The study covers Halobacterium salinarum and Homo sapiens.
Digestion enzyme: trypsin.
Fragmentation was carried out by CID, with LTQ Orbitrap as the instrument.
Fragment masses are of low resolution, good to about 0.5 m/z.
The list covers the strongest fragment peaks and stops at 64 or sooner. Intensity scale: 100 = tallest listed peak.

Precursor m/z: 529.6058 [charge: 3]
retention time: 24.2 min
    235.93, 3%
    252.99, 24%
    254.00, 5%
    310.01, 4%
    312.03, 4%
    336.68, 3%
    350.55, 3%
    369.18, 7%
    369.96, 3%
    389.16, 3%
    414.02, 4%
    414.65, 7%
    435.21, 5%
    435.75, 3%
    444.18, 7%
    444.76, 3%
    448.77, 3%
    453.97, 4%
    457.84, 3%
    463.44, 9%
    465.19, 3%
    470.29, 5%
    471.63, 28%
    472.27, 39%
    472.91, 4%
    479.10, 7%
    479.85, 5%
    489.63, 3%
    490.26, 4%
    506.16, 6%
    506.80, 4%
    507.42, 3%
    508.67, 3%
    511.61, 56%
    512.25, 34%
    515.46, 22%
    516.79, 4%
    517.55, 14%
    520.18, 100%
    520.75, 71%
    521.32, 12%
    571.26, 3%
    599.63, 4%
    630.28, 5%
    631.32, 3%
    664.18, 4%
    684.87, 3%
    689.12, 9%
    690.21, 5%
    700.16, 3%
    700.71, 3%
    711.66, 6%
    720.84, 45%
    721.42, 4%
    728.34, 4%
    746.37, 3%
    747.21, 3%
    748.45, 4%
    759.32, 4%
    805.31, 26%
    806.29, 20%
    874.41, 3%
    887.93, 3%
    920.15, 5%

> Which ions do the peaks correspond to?
389.16 [y3]; 472.27 [b4]; 517.55 [y4]; 571.26 [b5]; 630.28 [y5]; 720.84 [b12++]; 759.32 [y6]

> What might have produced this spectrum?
{"GREEVEQELQEIK": "firm, 99%"}

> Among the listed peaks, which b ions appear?
b4, b5 and b12.

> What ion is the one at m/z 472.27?
The identity of the m/z 472.27 peak is b4: the first 4 residues (GREE), charge 1+.

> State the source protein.
Sec-independent protein translocase proteinTatA (tatA, Q9HR94, Halobacterium salinarum), residues 51 to 63.

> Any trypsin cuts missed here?
The chain stayed uncut after R2, which makes 1.